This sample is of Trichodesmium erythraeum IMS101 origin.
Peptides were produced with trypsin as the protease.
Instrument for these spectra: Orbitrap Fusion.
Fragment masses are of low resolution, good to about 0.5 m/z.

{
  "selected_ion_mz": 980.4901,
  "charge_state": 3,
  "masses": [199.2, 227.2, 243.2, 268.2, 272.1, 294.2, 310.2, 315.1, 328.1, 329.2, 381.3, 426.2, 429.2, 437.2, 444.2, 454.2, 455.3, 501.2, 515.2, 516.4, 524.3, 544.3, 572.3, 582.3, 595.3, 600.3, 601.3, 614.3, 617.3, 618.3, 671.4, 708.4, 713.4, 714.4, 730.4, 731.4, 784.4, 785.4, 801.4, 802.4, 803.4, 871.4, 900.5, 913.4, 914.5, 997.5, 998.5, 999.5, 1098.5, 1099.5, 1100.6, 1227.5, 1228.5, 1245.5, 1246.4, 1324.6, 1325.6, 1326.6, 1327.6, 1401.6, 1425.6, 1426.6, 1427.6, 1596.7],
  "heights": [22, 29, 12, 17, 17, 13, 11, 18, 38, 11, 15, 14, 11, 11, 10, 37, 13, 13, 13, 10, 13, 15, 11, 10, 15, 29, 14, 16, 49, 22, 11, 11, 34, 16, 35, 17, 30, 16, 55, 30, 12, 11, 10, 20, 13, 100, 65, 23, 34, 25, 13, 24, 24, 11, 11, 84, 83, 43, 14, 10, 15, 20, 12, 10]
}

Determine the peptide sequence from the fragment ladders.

The precursor at m/z 980.4901, charge 3+, has a neutral mass of 2938.448 Da.

From a start of water plus a proton (19.018), the y ions read from the C-terminal end:
y2 294.2: +275.2 = a gap that could be C(+57.02) + D, or F + K/Q, or K/Q + M(+15.99)
y3 454.2: +160.0 = C(+57.02)
y4 617.3: +163.1 = Y
y5 730.4: +113.1 = L/I
y6 801.4: +71.0 = A
y7 900.5: +99.1 = V
y8 997.5: +97.0 = P
y9 1098.5: +101.0 = T
y10 1227.5: +129.0 = E
y11 1324.6: +97.1 = P
y12 1425.6: +101.0 = T
Spacing between the final y ion and MH+: 1513.9 = an unassigned stretch

From the N-terminus, the b series, with one proton (1.007) as its origin:
b2 243.2: +242.2 = a gap that could be E + L/I, or K/Q + N
b4 501.2: +258.0 = a gap consistent with E + E
b5 600.3: +99.1 = V
b6 713.4: +113.1 = L/I
b7 784.4: +71.0 = A
b8 913.4: +129.0 = E
b? 1245.5: +332.1 = an unassigned stretch
b? 1401.6: +156.1 = a gap that could be R, or G + V

Given the precursor mass, the b ion at 1401.6 and the y ion at 1425.6 break bonds that are 113.3 apart: L/I

Combined: <242.2><258.0>VLAE<332.1><156.1>LTPETPVALYC(cam)<275.2>. These steps give only the mass of each gap. Any L could be I.

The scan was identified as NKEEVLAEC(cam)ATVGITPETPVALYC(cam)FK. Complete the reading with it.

242.2 Da is NK, whose residues add up to 242.138.
258.0 Da is EE, whose residues add up to 258.085.
332.1 Da is C(cam)AT, whose residues add up to 332.115.
156.1 Da is VG, whose residues add up to 156.090.
275.2 Da is FK, whose residues add up to 275.163.
Peptide mass: 2938.446 Da (calculated).

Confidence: high
Interpreted peaks:
m/z 243.2: b2+
m/z 294.2: y2+
m/z 437.2: y3-NH3+
m/z 454.2: y3+
m/z 455.3: y3+ M+1
m/z 501.2: b4+
m/z 572.3: a5+
m/z 582.3: b5-H2O+
m/z 600.3: b5+
m/z 601.3: b5+ M+1
m/z 614.3: y10++ or b11-H2O++
m/z 617.3: y4+
m/z 618.3: y4+ M+1
m/z 713.4: b6+
m/z 714.4: b6+ M+1
m/z 730.4: y5+
m/z 731.4: y5+ M+1
m/z 784.4: b7+
m/z 785.4: b7+ M+1
m/z 801.4: y6+
m/z 802.4: y6+ M+1
m/z 900.5: y7+
m/z 913.4: b8+
m/z 914.5: b8+ M+1
m/z 997.5: y8+
m/z 998.5: y8+ M+1
m/z 1098.5: y9+
m/z 1099.5: y9+ M+1
m/z 1227.5: y10+
m/z 1228.5: b11-NH3+
m/z 1245.5: b11+
m/z 1324.6: y11+
m/z 1325.6: y11+ M+1
m/z 1401.6: b13+
m/z 1425.6: y12+